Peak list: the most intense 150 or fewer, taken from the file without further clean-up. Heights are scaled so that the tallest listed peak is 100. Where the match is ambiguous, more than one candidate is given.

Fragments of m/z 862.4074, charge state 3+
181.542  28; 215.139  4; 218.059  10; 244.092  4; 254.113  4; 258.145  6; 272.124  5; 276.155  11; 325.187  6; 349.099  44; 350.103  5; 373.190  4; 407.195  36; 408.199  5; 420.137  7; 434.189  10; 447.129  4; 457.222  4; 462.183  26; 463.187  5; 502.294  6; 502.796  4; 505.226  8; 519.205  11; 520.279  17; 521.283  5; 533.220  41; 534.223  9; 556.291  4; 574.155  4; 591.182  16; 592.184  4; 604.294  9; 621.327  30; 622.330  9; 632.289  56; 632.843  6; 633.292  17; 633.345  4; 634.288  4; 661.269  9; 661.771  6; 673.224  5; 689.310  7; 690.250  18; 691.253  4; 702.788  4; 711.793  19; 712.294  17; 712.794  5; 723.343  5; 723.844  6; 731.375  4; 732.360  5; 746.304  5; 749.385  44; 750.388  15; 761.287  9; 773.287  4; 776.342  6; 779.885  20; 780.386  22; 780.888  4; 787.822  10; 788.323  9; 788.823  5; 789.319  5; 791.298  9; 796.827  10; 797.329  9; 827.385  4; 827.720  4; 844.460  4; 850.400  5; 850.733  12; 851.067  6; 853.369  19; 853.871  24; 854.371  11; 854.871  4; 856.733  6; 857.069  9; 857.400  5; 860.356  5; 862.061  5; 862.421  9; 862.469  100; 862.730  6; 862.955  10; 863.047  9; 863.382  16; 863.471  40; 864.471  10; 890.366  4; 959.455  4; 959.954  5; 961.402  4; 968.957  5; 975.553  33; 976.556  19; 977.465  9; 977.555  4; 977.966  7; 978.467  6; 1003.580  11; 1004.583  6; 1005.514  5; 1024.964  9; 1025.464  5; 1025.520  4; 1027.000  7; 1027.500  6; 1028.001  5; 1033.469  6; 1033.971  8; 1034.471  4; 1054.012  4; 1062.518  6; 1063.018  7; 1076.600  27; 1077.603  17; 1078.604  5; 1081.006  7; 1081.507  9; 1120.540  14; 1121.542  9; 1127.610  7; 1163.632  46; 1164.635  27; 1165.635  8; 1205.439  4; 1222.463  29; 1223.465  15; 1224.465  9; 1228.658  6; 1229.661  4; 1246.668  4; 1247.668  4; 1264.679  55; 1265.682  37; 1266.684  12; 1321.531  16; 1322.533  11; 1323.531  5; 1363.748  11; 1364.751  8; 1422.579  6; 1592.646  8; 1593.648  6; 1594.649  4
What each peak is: {"215.14": "internal-TI", "218.06": "b2", "258.15": "y2-H2O", "272.12": "internal-GDV", "276.16": "y2", "349.10": "b3", "350.10": "b3 isotope", "373.19": "internal-GMIA", "407.20": "y3", "408.20": "y3 isotope", "434.19": "a4", "447.13": "internal-C[Carbamidomethyl]NGD", "462.18": "b4", "463.19": "b4 isotope", "505.23": "a5", "520.28": "y4", "521.28": "y4 isotope", "533.22": "b5", "534.22": "b5 isotope", "604.29": "y5-NH3", "621.33": "y5", "622.33": "y5 isotope", "632.29": "b6", "632.84": "y11^2", "633.29": "b6 isotope", "633.35": "y11^2 isotope", "689.31": "b7", "731.38": "y6-H2O", "732.36": "y6-NH3", "749.39": "y6", "750.39": "y6 isotope", "776.34": "b8", "844.46": "y7-H2O", "856.73": "precursor-NH3^3", "857.07": "precursor-NH3^3 isotope", "857.40": "precursor-NH3^3 2nd isotope", "968.96": "y18-NH3^2", "975.55": "y8", "976.56": "y8 isotope", "977.47": "y18^2", "977.56": "y8 2nd isotope", "977.97": "y18^2 isotope", "978.47": "y18^2 2nd isotope", "1027.00": "y19^2", "1027.50": "y19^2 isotope", "1028.00": "y19^2 2nd isotope", "1062.52": "y20^2", "1063.02": "y20^2 isotope", "1076.60": "y9", "1077.60": "y9 isotope", "1078.60": "y9 2nd isotope", "1163.63": "y10", "1164.64": "y10 isotope", "1165.64": "y10 2nd isotope", "1205.44": "b12-NH3", "1222.46": "b12", "1223.47": "b12 isotope", "1224.47": "b12 2nd isotope", "1246.67": "y11-H2O", "1247.67": "y11-H2O isotope", "1264.68": "y11", "1265.68": "y11 isotope", "1266.68": "y11 2nd isotope", "1321.53": "b13", "1322.53": "b13 isotope", "1323.53": "b13 2nd isotope", "1363.75": "y12", "1364.75": "y12 isotope", "1422.58": "b14", "1592.65": "b16-H2O", "1593.65": "b16-H2O isotope", "1594.65": "b16-H2O 2nd isotope"}
Matches:
- C[Carbamidomethyl]GMIAVGSC[Carbamidomethyl]NGDVTSTILQTIMEK, probability 99%
Formula: C105H181N29O38S4 | Calculated mass: 2584.2005 Da | Explained intensity: 56% | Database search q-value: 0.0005 | From protein: 26S proteasome non-ATPase regulatory subunit 2 (PSMD2, Q13200) | Residues: 522-545 | Measured neutral mass: 2584.200 Da | Termini: one end was not made by the enzyme | Order taken from the database: C1-G2, C9-D12, E23-K24

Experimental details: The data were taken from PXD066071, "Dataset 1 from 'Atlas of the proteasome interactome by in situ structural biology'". Material from Homo sapiens was analysed. Experimental condition: treatment: in situ SDA crosslinking with UV; fraction: SEC fraction 6. Digestion was done with trypsin. For these measurements the instrument was Orbitrap Eclipse.